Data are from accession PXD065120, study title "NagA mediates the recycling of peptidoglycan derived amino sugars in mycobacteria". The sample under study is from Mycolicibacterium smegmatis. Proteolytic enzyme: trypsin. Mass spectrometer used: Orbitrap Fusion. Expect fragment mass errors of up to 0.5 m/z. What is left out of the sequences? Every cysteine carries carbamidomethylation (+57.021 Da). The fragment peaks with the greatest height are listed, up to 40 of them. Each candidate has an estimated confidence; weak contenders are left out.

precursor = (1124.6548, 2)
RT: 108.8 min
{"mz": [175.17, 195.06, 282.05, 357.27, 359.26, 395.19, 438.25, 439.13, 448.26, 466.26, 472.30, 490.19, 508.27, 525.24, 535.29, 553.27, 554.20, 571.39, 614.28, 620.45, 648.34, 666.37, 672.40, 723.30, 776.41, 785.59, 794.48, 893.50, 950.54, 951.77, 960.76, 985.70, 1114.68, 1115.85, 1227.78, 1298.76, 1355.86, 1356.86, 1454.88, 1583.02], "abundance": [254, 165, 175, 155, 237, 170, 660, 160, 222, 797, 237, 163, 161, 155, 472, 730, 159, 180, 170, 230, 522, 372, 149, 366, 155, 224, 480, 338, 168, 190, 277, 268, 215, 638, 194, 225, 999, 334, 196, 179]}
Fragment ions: 175.17 = y1 +R; 359.26 = y3 +AL; 472.30 = y4 +L; 571.39 = y5 +V; 672.40 = y6 +T; 785.59 = y7 +L; 985.70 = y9 +SI; 1114.68 = y10 +E; 1227.78 = y11 +L; 614.28 = y11++; 1298.76 = y12 +A; 1355.86 = y13 +G; 1454.88 = y14 +V; 1583.02 = y16 +GA; 960.76 = y19++ +HSI; 466.26 = b5; 553.27 = b6 +S; 666.37 = b7 +I; 723.30 = b8 +G; 794.48 = b9 +A; 893.50 = b10 +V; 950.54 = b11 +G; 951.77 = y19-H2O++; 448.26 = b5-H2O; 535.29 = b6-H2O; 648.34 = b7-H2O; 776.41 = b9-H2O; 438.25 = a5; 525.24 = a6; 1115.85 = prec-H2O++; 554.20 = b6 13C; 1356.86 = y13 13C
Best match: SALGHSIGAVGALESILTVLALR
Match confidence: 0.99
Competing matches: none
Molecular formula: C100H174N28O30 | Theoretical neutral mass: 2247.2951 Da | Backbone bonds with an ion: 17 of 22 | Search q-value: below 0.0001 | From protein: 3-oxoacyl-(Acyl-carrier-protein) synthase 1 KasA (kasA, I7FPP0) | Position in protein: 341-363 | Organism: Mycolicibacterium smegmatis | Observed mass: 2247.295 Da